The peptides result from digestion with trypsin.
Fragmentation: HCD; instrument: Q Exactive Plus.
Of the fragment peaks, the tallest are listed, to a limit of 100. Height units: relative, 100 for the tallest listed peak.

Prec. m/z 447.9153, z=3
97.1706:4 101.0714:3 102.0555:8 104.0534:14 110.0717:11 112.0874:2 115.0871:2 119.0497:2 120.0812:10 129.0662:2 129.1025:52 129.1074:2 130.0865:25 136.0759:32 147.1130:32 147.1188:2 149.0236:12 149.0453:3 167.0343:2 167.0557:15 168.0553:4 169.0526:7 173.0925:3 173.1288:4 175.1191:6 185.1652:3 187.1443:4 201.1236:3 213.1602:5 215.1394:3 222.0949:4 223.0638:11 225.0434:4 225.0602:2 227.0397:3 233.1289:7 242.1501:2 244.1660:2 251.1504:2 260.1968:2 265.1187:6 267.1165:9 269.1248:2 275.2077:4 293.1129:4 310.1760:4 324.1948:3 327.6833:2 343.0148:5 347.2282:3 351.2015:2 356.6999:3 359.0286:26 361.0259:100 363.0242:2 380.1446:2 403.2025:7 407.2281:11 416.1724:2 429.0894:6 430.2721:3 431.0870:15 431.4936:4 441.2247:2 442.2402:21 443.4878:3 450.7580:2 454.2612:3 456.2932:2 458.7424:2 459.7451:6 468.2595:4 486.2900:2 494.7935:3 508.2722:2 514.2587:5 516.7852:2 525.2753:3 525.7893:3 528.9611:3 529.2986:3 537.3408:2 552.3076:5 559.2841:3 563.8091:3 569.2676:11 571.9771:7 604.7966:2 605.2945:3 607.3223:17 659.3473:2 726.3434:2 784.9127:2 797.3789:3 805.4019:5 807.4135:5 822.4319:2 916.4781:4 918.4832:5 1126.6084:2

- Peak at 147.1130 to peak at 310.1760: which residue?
  Between the peaks lies a gap of 163.0630, matching tyrosine (Y), for which the residue mass is 163.0633.

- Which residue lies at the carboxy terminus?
  Lysine, K.

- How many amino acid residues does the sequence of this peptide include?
  10 residues.

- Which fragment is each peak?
  112.0874 (R-NH3 immonium); 129.1025 (y1-H2O+); 130.0865 (y1-NH3+); 136.0759 (Y immonium); 147.1130 (y1+); 310.1760 (y2+); 403.2025 (b6-NH3++); 407.2281 (y3+); 442.2402 (p-NH3+++); 459.7451 (b7-NH3++); 468.2595 (b7++); 508.2722 (b8-NH3++); 516.7852 (b8++); 525.7893 (y8++); 607.3223 (y9++); 805.4019 (b6-NH3+); 822.4319 (b6+); 918.4832 (b7-NH3+)

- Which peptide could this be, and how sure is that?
  KYRPYNIPYK
Certainty: high, 99%
Next best: none in contention